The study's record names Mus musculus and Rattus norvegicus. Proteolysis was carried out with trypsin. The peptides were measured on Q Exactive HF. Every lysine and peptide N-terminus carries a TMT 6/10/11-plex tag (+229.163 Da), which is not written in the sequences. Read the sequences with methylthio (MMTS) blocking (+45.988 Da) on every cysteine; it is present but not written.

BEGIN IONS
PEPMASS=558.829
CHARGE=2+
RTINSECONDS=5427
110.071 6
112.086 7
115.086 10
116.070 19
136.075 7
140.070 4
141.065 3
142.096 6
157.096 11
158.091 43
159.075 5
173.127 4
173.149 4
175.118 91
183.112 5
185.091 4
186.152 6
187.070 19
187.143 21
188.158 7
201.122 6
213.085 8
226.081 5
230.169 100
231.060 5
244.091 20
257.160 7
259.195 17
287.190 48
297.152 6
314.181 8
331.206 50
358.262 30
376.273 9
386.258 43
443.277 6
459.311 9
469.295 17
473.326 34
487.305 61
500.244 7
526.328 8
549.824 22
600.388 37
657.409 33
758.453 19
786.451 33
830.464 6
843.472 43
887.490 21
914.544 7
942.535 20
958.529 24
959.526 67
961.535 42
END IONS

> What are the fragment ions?
m/z 175.118: y1
m/z 331.206: y3
m/z 830.464: y8
m/z 287.190: b1
m/z 386.258: b2
m/z 487.305: b3
m/z 600.388: b4
m/z 657.409: b5
m/z 786.451: b6
m/z 843.472: b7
m/z 942.535: b8
m/z 158.091: y1-NH3
m/z 257.160: y2-NH3
m/z 314.181: y3-NH3
m/z 500.244: y5-NH3
m/z 469.295: b3-H2O
m/z 259.195: a1
m/z 358.262: a2
m/z 459.311: a3
m/z 758.453: a6
m/z 914.544: a8
m/z 549.824: parent-H2O++
m/z 157.096: int. GV
m/z 159.075: int. GE-CO
m/z 173.127: int. VT-CO
m/z 183.112: int. VT-H2O
m/z 187.070: int. GE
m/z 201.122: int. VT
m/z 226.081: int. GEG-H2O
m/z 244.091: int. GEG
m/z 112.086: imm R-NH3
m/z 230.169: cleaved tag

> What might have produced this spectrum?
GVTIGEGVR - 99%